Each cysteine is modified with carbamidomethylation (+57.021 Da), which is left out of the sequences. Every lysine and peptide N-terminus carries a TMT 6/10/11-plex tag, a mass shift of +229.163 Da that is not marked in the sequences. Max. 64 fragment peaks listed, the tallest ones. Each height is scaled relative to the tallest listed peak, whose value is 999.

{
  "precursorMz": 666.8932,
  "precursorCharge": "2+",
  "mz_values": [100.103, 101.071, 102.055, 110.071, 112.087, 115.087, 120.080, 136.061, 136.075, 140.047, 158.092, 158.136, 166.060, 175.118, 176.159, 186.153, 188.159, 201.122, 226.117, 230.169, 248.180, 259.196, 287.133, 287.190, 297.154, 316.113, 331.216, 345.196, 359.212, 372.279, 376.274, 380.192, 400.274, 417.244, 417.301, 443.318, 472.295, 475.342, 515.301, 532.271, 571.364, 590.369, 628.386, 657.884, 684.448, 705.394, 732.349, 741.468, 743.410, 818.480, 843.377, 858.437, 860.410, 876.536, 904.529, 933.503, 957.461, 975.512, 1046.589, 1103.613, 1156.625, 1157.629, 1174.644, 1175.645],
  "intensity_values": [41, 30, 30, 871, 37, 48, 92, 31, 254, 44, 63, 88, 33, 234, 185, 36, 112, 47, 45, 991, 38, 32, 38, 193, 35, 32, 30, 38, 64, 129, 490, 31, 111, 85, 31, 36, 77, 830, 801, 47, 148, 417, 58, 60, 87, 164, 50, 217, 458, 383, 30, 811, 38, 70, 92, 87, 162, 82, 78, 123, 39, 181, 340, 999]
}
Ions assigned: tag ion = 230.169 | y2 = 475.342 | b6 = 858.437 | b3 = 515.301 | y1 = 376.274 | b5 = 743.410 | y3 = 590.369 | y5 = 818.480 | b1 = 287.190 | y4 = 705.394 | a2 = 372.279 | b2 = 400.274 | y6 = 933.503 | y7 = 1046.589 | parent-H2O++ = 657.884 | b4 = 628.386 | a1 = 259.196
Shortlist:
#1 GLDIDDVK | almost certain, 99%
Mods: only the fixed ones | Calculated monoisotopic mass: 1331.7702 Da | Mass error: +1.2 ppm | Matched intensity: 52% | Backbone bonds with an ion: 7 of 7 | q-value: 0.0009 | Neutral mass: 1331.772 Da | Stretches of unproven order: none

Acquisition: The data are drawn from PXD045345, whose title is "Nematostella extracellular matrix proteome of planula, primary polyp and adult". Source species: Nematostella vectensis. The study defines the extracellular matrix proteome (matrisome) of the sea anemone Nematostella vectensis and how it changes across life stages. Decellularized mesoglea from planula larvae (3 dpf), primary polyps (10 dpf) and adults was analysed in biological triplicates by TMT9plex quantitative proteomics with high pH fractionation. The sample: material: decellularized mesoglea (extracellular matrix). Digestion of the proteins employed trypsin. Measurements were performed with Q Exactive as the instrument.